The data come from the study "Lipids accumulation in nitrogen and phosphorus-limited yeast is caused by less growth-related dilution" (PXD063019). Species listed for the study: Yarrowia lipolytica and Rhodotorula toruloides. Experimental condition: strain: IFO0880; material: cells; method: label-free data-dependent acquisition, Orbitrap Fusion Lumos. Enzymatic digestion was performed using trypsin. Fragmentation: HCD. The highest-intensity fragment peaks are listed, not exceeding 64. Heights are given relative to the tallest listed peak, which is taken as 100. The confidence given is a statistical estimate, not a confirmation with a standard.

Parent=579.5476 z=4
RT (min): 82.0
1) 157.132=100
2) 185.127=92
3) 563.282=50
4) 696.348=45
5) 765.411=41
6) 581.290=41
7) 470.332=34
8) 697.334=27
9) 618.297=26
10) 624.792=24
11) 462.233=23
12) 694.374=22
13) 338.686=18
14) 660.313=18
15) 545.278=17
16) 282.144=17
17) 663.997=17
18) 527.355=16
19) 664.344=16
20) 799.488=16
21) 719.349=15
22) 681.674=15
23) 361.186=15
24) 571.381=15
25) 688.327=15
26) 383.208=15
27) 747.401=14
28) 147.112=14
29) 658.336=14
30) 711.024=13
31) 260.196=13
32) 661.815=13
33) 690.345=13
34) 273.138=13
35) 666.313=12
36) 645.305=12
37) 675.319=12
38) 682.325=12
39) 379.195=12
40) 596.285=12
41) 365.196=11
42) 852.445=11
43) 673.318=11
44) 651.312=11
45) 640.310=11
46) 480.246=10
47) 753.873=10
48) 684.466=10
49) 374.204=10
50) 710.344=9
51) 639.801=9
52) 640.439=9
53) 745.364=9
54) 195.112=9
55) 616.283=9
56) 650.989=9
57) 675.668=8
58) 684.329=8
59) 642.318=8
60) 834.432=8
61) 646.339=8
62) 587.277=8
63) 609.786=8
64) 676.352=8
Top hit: LAPPPSTTLASPSAATDLTPLLK with an iron(III) ion in place of three protons (+52.911 Da) (unlocalised) [low, 40%]
Peak identities:
147.112  y1
157.132  a2
185.127  b2
260.196  y2
282.144  int(PPS)
379.195  int(PPPS)
470.332  y4
480.246  int(PPPST)
571.381  y5
581.290  int(PPPSTT)
640.310  y12^2+
675.319  y13-NH3^2+
684.466  y6
710.344  y14-H2O^2+
719.349  y14^2+
747.401  b8-H2O
765.411  b8